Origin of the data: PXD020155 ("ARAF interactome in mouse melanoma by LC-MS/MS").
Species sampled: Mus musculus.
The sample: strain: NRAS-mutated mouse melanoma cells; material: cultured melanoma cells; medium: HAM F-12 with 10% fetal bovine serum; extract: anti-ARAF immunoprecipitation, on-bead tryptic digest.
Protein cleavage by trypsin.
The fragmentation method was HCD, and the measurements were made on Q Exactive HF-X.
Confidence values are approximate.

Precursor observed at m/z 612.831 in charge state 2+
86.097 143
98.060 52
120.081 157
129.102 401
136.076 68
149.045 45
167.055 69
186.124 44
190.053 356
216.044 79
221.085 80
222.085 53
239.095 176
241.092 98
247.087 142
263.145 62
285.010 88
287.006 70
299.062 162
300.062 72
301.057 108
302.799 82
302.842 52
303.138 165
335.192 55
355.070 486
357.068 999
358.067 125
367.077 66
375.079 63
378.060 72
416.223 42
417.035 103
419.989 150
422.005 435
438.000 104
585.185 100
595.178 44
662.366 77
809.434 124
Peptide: [Acetyl]-M[Oxidation]LLFVEVTSK
Conf.: 99%
Formula: C56H93N11O17S
Matched intensity: 26%
Cleavages seen: 5 of 9
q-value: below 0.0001
Protein: La-related protein 4 (Larp4, Q8BWW4)
Species: Mus musculus
Precursor neutral mass: 1223.647 Da
Interpreted peaks: {"Imm-L/I": 86.097, "Imm-F": 120.081, "y1-H2O": 129.102, "b1": 190.053, "b2": 303.138, "y3": 335.192, "b3": 416.223, "b5": 662.366, "y7": 809.434}